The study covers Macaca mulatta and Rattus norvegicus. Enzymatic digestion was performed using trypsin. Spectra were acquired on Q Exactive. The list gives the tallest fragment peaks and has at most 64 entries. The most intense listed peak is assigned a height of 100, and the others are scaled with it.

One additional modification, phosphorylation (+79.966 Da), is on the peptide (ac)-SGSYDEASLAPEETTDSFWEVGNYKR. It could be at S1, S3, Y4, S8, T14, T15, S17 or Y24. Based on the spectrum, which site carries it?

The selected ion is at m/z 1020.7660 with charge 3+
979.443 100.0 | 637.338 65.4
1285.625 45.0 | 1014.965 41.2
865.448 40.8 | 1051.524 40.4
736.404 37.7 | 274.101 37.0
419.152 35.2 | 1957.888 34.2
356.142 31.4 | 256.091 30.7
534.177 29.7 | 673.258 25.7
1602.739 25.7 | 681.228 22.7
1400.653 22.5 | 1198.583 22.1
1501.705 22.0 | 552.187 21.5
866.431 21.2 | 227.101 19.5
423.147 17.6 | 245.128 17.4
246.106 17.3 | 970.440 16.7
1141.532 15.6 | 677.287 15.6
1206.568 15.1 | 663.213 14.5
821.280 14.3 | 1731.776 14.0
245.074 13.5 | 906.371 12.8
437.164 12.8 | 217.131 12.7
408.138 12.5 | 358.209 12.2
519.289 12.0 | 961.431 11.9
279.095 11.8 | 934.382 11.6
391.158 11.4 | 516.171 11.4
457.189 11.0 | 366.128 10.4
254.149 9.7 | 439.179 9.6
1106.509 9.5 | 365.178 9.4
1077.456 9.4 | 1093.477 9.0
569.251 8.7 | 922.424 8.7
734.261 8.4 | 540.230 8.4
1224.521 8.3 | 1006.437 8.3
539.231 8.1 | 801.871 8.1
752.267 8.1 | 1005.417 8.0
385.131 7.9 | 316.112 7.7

Localization to S8 is in line with b4 at 437.164, b5 at 552.187 and b6 at 681.228; localization to Y4 is not. It is S8, and not S3, that fits b3 at 274.101, b5 at 552.187 and b6 at 681.228. Supporting ion data: y16 2+ at 979.443, y17 2+ at 1014.965 and y16 at 1957.888. Fit: S8, not T14. The position is S8, as in (ac)-SGSYDEAS(ph)LAPEETTDSFWEVGNYKR.

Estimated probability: 0.99
Fragment ions: 227.101 internal-PE, 245.074 internal-DE, 246.106 a3, 256.091 b3-H2O, 274.101 b3, 279.095 internal-YD, 316.112 internal-DEA, 356.142 internal-PEE, 366.128 internal-SYD, 408.138 internal-YDE, 419.152 b4-H2O, 423.147 internal-GSYD, 437.164 b4, 457.189 internal-PEET, 534.177 b5-H2O, 552.187 b5, 637.338 y5, 663.213 b6-H2O, 673.258 internal-PEETTD, 681.228 b6, 734.261 b7-H2O, 736.404 y6, 752.267 b7, 801.871 y13 2+, 821.280 b8-H3PO4, 865.448 y7, 934.382 b9-H3PO4, 970.440 y16-H2O 2+, 979.443 y16 2+, 1005.417 b10-H3PO4, 1006.437 y17-NH3 2+, 1014.965 y17 2+, 1051.524 y8, 1141.532 y20-H3PO4 2+, 1198.583 y9, 1285.625 y10, 1400.653 y11, 1501.705 y12, 1602.739 y13, 1731.776 y14, 1957.888 y16